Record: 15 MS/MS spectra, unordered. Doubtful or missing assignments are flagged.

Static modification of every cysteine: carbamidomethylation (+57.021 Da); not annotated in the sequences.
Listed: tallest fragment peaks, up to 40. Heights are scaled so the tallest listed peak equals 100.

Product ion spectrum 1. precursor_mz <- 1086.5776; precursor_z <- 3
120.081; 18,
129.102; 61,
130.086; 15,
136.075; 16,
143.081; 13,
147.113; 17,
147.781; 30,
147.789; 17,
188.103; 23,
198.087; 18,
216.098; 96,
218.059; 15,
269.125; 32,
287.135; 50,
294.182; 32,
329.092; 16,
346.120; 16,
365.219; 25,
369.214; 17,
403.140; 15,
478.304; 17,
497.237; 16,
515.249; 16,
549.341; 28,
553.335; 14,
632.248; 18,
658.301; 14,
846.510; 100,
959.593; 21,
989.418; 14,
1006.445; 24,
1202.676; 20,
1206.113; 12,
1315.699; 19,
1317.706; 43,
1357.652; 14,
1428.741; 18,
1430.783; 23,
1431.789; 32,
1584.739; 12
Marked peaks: -
Peptide matches: unidentified

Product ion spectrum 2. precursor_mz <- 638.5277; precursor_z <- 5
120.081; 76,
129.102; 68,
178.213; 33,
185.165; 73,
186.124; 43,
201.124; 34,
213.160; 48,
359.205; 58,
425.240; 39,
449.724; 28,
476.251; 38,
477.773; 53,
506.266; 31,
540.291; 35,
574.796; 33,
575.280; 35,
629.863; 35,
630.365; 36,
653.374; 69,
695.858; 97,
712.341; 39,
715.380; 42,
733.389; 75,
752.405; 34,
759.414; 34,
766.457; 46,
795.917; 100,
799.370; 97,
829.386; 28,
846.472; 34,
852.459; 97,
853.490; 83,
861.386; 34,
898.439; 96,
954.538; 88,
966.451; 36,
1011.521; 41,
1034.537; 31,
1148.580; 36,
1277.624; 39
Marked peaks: -
Peptide matches: not identified

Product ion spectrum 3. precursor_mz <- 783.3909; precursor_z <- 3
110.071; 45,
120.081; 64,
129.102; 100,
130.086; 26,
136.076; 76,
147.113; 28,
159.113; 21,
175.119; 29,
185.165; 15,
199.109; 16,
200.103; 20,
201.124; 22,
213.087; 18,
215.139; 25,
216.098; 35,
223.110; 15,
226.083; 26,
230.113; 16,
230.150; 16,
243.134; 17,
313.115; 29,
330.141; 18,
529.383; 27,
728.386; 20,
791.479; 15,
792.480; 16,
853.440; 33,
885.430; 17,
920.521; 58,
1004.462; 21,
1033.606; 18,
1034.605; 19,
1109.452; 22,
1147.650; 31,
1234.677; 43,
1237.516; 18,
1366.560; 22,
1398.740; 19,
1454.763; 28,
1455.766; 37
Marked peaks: -
Peptide matches: none found

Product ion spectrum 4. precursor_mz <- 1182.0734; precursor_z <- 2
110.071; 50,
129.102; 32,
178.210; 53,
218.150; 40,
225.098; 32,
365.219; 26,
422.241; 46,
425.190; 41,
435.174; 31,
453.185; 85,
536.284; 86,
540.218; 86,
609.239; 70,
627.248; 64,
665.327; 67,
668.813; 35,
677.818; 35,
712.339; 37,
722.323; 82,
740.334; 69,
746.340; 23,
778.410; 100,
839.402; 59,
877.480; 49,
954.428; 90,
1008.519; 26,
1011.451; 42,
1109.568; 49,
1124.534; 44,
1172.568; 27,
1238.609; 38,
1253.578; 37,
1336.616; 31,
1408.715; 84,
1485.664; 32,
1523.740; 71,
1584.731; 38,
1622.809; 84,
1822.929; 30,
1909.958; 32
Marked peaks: -
Peptide matches: unassigned

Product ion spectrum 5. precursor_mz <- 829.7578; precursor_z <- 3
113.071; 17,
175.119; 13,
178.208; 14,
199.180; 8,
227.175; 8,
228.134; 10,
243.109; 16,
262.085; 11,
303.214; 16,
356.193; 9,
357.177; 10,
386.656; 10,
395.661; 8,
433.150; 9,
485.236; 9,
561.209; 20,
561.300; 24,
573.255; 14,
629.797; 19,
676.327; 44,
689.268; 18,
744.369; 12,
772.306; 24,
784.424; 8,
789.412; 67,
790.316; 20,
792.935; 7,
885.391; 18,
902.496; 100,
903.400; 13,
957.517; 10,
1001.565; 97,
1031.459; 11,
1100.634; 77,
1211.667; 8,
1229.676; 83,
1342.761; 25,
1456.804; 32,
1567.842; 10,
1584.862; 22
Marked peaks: 175.119 y1; 303.214 y2; 561.300 y4; 676.327 y5; 789.412 y6; 902.496 y7; 1001.565 y8; 1100.634 y9; 1229.676 y10; 1342.761 y11; 1456.804 y12; 1584.862 y13; 792.935 y13 2+; 1211.667 y10-H2O; 1567.842 y13-NH3; 784.424 y13-NH3 2+; 199.180 internal LI-CO; 227.175 internal LI; 228.134 internal NL; 243.109 internal QN; 356.193 internal IQN; 357.177 internal NLE; 485.236 internal QNLE
Peptide matches: {"(+42.01)-M(+15.99)AGN(+0.98)QQTIQNLEVVLIDEEKR": 0.85, "other": 0.15}
Mods: acetylation on the N-terminus, oxidation on M1 and deamidation on N4; Error: +7.8 ppm; Backbone bonds with an ion: 12 of 20

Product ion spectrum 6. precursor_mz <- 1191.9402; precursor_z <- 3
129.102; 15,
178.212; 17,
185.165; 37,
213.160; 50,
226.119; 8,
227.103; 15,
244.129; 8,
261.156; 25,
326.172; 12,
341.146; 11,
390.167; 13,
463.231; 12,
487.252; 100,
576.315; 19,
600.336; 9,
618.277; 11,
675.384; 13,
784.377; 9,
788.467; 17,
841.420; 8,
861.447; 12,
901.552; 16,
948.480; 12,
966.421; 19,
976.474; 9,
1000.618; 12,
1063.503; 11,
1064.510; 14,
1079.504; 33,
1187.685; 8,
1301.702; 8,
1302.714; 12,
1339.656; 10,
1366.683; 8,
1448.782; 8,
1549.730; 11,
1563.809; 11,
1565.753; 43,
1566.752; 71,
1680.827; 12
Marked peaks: -
Peptide matches: not identified

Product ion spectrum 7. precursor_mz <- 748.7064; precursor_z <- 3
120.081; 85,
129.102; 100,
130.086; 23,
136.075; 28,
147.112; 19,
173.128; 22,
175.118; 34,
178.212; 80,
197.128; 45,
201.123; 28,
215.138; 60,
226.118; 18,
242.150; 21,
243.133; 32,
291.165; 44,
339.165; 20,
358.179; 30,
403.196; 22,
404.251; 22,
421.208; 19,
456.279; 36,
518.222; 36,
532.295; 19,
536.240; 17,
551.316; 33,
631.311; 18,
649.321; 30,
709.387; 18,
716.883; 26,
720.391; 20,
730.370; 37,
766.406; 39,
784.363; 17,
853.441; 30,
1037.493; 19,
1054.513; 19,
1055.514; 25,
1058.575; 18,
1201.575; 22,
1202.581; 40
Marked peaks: 147.112 y1; 291.165 y3; 404.251 y4; 551.316 y5; 709.387 y7; 766.406 y8; 853.441 y9; 1054.513 y11; 1201.575 y12; 243.133 b2; 129.102 y1-H2O; 130.086 y1-NH3; 1037.493 y11-NH3; 339.165 b3-H2O; 215.138 a2; 358.179 internal PIM(+15.99); 120.081 imm F; 1055.514 y11 isotope; 1202.581 y12 isotope
Peptide matches: {"EINSPIM(+15.99)IQFSNSGSAFISGK as its M+1 isotope": 0.90}
Mods: oxidation on M7; Backbone bonds with an ion: 10 of 20

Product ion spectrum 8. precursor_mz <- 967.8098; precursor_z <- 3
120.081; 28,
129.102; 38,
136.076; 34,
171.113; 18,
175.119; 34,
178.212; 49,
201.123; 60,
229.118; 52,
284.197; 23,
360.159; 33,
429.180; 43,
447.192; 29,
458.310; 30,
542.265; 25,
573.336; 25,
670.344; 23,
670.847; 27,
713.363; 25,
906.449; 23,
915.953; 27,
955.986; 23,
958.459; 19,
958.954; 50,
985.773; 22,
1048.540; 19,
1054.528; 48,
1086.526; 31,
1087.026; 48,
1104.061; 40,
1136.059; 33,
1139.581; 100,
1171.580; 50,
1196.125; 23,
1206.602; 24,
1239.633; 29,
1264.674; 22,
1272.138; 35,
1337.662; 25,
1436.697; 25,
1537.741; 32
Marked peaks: 175.119 y1; 458.310 y4; 573.336 y5; 713.363 y12 2+; 906.449 y15 2+; 955.986 y16 2+; 1086.526 y18 2+; 1136.059 y19 2+; 1171.580 y20 2+; 229.118 b2; 360.159 b3; 447.192 b4; 1537.741 y13-NH3; 1054.528 y18-CH4SO 2+; 1104.061 y19-CH4SO 2+; 1139.581 y20-CH4SO 2+; 429.180 b4-H2O; 542.265 b5-H2O; 201.123 a2; 171.113 internal AV; 284.197 internal IAV; 136.076 imm Y; 1087.026 y18 2+ isotope
Peptide matches: {"DLMSIAVNM(+15.99)VKEEMYSTVRDDALVR": 0.99}
Mods: oxidation on M9; Error: -0.2 ppm; Backbone bonds with an ion: 12 of 24

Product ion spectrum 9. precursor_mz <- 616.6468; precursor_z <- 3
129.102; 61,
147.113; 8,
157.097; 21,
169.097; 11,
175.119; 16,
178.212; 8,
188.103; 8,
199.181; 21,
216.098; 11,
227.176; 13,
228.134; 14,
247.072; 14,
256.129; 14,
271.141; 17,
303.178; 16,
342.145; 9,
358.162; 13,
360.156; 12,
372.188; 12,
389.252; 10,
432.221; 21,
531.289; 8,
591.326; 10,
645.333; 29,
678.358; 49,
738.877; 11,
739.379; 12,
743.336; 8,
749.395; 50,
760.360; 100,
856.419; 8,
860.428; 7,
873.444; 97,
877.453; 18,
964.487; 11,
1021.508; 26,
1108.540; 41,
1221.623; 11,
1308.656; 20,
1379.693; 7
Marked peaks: 175.119 y1; 389.252 y3; 591.326 y4; 678.358 y5; 749.395 y6; 877.453 y7; 964.487 y8; 1021.508 y9; 1108.540 y10; 1221.623 y11; 1308.656 y12; 1379.693 y13; 738.877 y14 2+; 860.428 y7-NH3; 256.129 internal PAS; 360.156 internal SGSQ; 739.379 y14 2+ isotope
Peptide matches: {"(+42.01)-IN(+0.98)TPASLSGSQASW(+15.99)TLR": 0.65, "(+42.01)-INTPASLSGSQASW(+15.99)TLR as its M+1 isotope": 0.25}
Either deamidation, or the instrument picked a heavier isotope.

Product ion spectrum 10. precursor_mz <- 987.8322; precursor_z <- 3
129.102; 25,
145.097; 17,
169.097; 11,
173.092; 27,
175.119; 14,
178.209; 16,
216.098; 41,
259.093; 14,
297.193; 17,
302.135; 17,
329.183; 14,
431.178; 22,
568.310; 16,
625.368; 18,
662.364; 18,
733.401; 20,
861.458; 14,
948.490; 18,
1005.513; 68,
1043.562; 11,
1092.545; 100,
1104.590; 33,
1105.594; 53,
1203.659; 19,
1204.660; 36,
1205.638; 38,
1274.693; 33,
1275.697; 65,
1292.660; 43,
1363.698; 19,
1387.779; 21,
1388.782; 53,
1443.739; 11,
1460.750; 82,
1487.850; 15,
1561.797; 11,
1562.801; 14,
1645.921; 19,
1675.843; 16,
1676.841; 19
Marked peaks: 175.119 y1; 662.364 y5; 733.401 y6; 861.458 y7; 948.490 y8; 1005.513 y9; 1092.545 y10; 1205.638 y11; 1292.660 y12; 1363.698 y13; 1460.750 y14; 1561.797 y15; 1675.843 y16; 173.092 b2; 302.135 b3; 431.178 b4; 145.097 a2; 169.097 internal PA; 216.098 internal NT; 259.093 internal EE; 297.193 internal PAK; 329.183 internal INT; 625.368 internal PAKINT; 1562.801 y15 isotope; 1676.841 y16 isotope
Peptide matches: {"TAEELGM(+15.99)QPAKINTPASLSGSQASWTLR as its M+1 isotope": 0.75, "TAEELGM(+15.99)QPAKIN(+0.98)TPASLSGSQASWTLR": 0.25}
Either deamidation, or the instrument picked a heavier isotope.

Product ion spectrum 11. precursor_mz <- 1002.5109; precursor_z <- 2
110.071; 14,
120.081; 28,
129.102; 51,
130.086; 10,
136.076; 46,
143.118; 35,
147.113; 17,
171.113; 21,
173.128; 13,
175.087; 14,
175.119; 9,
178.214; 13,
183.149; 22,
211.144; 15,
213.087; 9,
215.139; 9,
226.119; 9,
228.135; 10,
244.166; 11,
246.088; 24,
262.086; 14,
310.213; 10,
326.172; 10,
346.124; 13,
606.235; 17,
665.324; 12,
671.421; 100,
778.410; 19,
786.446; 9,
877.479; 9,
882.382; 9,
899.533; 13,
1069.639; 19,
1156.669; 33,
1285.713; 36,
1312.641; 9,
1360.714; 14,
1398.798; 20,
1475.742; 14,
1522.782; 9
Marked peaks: 175.119 y1; 671.421 y6; 786.446 y7; 899.533 y8; 1069.639 y10; 1156.669 y11; 1285.713 y12; 1398.798 y13; 326.172 internal IDP
Peptide matches: {"(+42.01)-W(+15.99)VN(+0.98)M(+15.99)IESGIIDPAKVTR": 0.95}
Mods: acetylation on the N-terminus, oxidation on W1, deamidation on N3 and oxidation on M4; Error: +1.9 ppm; Backbone bonds with an ion: 8 of 16

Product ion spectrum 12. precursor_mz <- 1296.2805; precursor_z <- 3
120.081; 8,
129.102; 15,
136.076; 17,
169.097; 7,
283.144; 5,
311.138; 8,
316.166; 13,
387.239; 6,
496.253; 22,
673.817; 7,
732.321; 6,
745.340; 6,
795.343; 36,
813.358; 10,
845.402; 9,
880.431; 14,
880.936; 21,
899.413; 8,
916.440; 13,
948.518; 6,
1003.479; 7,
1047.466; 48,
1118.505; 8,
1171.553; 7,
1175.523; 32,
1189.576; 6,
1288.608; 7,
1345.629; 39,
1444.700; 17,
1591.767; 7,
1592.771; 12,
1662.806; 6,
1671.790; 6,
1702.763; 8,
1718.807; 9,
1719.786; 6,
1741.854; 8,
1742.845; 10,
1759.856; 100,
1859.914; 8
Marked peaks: -
Peptide matches: no peptide assigned

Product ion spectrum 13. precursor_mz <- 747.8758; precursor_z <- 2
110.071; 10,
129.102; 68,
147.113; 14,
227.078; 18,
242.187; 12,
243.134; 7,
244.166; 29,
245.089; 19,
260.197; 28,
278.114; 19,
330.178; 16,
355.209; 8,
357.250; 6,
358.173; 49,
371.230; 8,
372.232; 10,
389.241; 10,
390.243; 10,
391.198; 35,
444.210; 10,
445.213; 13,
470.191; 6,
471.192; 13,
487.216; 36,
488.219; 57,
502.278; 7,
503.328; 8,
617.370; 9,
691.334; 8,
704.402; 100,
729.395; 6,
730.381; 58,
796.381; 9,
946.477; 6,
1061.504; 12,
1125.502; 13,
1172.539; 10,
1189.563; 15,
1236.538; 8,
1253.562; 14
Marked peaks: 147.113 y1; 355.209 y3; 502.278 y4; 796.381 y6; 1125.502 y9; 1253.562 y10; 691.334 y11 2+; 242.187 b2; 129.102 y1-H2O; 946.477 y8-CH4SO; 1061.504 y9-CH4SO; 1189.563 y10-CH4SO; 1236.538 y10-NH3; 487.216 internal KQDD; 110.071 imm H
Peptide matches: {"LKQDDVFM(+15.99)FHAK": 0.99}
Mods: oxidation on M8; Error: +2.2 ppm; Backbone bonds with an ion: 7 of 11

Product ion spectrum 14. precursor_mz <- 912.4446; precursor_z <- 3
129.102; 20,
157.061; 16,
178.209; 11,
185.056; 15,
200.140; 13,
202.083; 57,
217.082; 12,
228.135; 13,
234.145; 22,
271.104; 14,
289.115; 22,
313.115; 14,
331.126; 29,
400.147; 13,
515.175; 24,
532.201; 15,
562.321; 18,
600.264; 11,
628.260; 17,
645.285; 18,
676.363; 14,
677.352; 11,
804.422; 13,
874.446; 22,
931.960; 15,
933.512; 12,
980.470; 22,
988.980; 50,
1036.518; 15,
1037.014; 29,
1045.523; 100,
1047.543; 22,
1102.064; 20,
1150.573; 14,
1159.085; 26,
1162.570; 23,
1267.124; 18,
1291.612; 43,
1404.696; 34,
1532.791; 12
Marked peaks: -
Peptide matches: unknown

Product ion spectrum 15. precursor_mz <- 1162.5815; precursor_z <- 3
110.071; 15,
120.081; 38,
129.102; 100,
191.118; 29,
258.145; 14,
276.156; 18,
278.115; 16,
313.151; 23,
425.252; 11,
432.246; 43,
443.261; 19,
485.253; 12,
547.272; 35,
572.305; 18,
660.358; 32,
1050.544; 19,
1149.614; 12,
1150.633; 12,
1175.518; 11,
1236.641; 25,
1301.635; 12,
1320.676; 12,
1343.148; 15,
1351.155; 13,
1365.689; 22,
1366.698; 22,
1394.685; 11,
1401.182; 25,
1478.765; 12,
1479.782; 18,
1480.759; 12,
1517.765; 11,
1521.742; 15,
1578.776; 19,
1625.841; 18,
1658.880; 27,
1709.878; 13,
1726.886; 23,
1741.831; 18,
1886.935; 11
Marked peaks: 276.156 y2; 432.246 y4; 547.272 y5; 660.358 y6; 1050.544 y9; 1149.614 y10; 1236.641 y11; 1365.689 y12; 1478.765 y13; 1625.841 y14; 1726.886 y15; 1521.742 y27 2+; 443.261 b4; 572.305 b5; 129.102 y1-H2O; 258.145 y2-H2O; 1709.878 y15-NH3; 313.151 b3-NH3; 425.252 b4-H2O; 1741.831 b16-NH3; 278.115 internal NY; 120.081 imm F; 1150.633 y10 isotope; 1366.698 y12 isotope; 1479.782 y13 isotope
Peptide matches: {"NSKLEITVDENNSDAKTFLESVNYIIDGVEK as its M+1 isotope": 0.30, "NSKLEITVDEN(+0.98)NSDAKTFLESVNYIIDGVEK": 0.30, "NSKLEITVDENN(+0.98)SDAKTFLESVNYIIDGVEK": 0.30}

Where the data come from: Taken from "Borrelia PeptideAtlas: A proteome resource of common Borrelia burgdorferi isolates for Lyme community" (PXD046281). Species: Borreliella burgdorferi. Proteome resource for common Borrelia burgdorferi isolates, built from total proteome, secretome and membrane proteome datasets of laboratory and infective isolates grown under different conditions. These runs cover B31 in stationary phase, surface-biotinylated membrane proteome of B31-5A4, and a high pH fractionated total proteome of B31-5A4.